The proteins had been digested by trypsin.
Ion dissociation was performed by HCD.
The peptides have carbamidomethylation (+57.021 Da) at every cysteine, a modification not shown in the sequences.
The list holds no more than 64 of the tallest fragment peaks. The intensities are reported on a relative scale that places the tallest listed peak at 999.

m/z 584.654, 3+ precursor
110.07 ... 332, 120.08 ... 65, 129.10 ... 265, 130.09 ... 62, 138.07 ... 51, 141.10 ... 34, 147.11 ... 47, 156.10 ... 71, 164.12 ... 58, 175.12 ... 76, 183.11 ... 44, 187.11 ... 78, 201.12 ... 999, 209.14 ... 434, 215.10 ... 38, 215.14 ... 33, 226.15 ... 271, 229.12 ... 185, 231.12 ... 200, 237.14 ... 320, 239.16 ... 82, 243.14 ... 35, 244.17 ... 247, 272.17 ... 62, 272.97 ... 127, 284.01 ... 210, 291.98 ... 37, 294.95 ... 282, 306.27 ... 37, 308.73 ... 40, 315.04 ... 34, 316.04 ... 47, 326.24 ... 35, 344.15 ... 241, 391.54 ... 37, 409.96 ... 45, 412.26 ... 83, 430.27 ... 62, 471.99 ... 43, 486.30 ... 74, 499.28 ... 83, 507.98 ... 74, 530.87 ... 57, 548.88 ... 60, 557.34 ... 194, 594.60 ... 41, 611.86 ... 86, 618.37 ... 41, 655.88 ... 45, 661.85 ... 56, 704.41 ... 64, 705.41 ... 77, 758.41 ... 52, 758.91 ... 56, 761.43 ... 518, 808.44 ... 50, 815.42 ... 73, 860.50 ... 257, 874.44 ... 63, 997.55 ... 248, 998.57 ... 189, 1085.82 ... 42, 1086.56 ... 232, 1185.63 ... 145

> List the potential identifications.
DIDVSPKHVGFATIPR
P(correct): 99%

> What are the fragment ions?
175.12  y1
272.17  y2
557.34  y5
704.41  y6
761.43  y7
860.50  y8
499.28  y9++
611.86  y11++
229.12  b2
344.15  b3
874.44  b8-H2O
201.12  a2
187.11  int VS
209.14  int HV-CO
215.10  int DV
215.14  int TI
226.15  int PK
237.14  int HV
412.26  int VSPK
110.07  Imm-H
120.08  Imm-F

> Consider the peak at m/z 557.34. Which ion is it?
What appears at m/z 557.34 is y5, namely the last 5 residues (ATIPR), charge 1+.